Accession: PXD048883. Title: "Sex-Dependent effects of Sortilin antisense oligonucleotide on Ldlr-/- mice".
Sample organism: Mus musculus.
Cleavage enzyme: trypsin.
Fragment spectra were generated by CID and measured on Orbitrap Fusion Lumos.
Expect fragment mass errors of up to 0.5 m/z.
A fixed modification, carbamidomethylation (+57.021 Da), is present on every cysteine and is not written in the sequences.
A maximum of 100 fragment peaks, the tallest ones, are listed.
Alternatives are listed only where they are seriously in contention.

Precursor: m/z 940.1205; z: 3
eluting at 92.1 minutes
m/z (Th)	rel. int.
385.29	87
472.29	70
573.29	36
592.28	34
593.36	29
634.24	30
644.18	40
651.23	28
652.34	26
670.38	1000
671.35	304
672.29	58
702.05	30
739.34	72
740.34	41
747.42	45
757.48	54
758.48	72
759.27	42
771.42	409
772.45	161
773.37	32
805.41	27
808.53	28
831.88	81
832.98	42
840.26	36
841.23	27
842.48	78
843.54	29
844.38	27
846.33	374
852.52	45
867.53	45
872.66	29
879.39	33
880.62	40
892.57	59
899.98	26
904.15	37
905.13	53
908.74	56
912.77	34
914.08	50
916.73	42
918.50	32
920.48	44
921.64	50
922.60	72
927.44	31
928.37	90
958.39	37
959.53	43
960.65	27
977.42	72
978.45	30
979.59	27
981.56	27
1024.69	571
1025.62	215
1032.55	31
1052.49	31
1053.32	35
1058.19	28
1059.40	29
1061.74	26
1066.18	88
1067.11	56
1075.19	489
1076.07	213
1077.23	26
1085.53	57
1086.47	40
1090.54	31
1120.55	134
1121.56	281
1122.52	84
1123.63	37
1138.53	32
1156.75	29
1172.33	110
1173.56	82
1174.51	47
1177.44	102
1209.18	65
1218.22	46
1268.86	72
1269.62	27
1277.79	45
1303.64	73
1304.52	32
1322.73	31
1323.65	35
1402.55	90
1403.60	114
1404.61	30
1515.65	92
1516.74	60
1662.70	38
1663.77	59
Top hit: no reliable match
Precursor neutral mass: 2817.340 Da